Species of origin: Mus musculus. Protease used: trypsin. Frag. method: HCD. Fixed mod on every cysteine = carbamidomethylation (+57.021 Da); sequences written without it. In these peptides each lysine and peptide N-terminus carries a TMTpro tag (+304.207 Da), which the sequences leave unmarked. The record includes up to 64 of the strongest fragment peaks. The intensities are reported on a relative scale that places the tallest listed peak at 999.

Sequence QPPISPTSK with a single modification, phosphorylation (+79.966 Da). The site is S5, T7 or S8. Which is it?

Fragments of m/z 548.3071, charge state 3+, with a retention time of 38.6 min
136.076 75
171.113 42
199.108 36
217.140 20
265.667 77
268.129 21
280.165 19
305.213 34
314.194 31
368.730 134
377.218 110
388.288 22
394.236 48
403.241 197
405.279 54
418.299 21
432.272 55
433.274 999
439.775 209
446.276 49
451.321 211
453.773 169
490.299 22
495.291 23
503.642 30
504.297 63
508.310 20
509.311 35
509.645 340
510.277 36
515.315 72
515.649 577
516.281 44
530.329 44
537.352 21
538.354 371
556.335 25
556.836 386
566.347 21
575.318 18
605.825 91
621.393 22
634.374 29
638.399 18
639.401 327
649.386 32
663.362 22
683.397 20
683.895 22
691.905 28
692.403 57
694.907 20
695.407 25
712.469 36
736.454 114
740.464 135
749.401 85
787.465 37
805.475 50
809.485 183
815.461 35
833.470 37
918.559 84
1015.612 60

ion(s): y4++ at 368.730, y3 at 639.401 and y4 at 736.454 | fits: S5 | does not fit: T7. What is seen for y4++ at 368.730, y2 at 538.354 and y3 at 639.401 fits S5 and does not fit S8. The modified residue is S5: QPPIS[+79.9663]PTSK.

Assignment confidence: firm
Peaks accounted for:
- 433.27: b1
- 515.65: precursor-H3PO4+++
- 556.84: y8-H3PO4++
- 538.35: y2
- 639.40: y3
- 451.32: y1
- 403.24: y5-H3PO4++
- 809.49: b5-H3PO4
- 740.46: b4
- 368.73: y4++
- 736.45: y4
- 605.83: y8++
- 918.56: y6-H3PO4
- 1015.61: y7-H3PO4
- 405.28: a1
- 805.48: y5-H3PO4
- 530.33: b2
- 171.11: internal PT-CO
- 199.11: internal PT
- 712.47: a4
- 305.21: intact tag
- 621.39: y3-H2O
- 508.31: y7-H3PO4++